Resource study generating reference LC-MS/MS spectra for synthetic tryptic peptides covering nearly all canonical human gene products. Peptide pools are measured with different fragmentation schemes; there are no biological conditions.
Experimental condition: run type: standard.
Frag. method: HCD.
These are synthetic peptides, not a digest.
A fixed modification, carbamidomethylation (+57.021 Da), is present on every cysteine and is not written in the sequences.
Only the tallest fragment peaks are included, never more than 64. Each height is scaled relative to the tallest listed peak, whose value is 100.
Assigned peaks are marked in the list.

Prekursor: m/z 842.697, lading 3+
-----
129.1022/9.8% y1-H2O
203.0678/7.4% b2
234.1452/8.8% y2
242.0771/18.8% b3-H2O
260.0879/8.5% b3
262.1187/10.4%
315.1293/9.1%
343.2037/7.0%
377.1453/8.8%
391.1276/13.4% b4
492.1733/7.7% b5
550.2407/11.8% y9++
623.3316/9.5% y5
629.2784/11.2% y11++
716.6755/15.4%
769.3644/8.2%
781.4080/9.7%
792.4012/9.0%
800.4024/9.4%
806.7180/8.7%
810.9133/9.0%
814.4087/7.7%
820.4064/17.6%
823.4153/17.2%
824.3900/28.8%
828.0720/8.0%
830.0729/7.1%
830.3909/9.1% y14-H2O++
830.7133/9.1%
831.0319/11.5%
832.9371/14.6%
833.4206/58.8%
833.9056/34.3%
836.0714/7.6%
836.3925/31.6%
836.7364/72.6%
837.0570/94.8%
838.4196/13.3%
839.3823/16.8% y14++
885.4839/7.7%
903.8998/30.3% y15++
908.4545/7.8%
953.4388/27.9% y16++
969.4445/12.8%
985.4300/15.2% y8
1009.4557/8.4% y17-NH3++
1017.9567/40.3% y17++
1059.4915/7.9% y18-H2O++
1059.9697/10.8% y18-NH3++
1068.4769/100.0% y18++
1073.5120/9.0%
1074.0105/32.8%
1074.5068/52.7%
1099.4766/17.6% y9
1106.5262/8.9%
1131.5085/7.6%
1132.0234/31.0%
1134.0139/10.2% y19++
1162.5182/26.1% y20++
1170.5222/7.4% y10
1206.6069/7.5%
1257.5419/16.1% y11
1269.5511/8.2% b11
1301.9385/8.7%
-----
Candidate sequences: {"DSGMTEVERTYSANCSDFLESK": "firm, 99%"}
Modifications: only the fixed ones
Molecular formula: C103H160N28O42S2
Intensity explained: 39%